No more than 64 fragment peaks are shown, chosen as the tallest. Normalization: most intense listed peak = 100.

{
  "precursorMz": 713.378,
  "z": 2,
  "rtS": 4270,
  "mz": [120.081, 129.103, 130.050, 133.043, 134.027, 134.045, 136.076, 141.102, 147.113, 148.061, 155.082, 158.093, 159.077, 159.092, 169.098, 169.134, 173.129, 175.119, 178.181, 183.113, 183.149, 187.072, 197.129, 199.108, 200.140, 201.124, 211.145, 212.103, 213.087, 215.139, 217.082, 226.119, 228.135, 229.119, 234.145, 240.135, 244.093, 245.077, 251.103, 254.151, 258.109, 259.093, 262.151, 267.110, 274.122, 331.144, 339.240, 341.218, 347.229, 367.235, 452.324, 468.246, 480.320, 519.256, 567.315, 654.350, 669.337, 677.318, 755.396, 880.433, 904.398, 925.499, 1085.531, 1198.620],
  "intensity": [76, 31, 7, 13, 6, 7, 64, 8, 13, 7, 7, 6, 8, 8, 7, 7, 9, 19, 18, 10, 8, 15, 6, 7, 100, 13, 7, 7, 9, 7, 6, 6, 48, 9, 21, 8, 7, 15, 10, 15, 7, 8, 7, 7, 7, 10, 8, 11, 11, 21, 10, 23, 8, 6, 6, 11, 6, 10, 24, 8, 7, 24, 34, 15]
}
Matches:
1) NIIC[+57.0215]GITSVSFSK [near certain]
Formula: C62H104N16O20S | Calculated monoisotopic mass: 1424.7334 Da | Bond coverage: 9 of 12 | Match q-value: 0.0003 | Precursor neutral mass: 1424.741 Da
Explained peaks: {"200.140": "a2", "120.081": "immonium F", "228.135": "b2", "1085.531": "y10", "129.103": "y1-H2O", "925.499": "y9", "755.396": "y7", "468.246": "y4", "234.145": "y2", "1198.620": "y11", "147.113": "y1", "133.043": "immonium C(cam)", "654.350": "y6", "341.218": "b3", "331.144": "internal IC[+57.0215]G", "274.122": "internal IC[+57.0215]", "215.139": "internal IT", "197.129": "internal IT-H2O", "567.315": "y5"}

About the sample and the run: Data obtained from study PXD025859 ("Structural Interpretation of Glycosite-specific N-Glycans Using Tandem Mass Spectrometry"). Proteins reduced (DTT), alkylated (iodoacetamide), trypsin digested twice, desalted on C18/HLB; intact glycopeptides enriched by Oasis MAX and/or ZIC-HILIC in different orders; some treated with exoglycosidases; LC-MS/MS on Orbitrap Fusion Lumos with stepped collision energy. Sample conditions: organism: Mus musculus; material: brain; treatment: sialidase. Protease for the digest: trypsin. MS2 spectra: HCD, acquired on Orbitrap Fusion Lumos.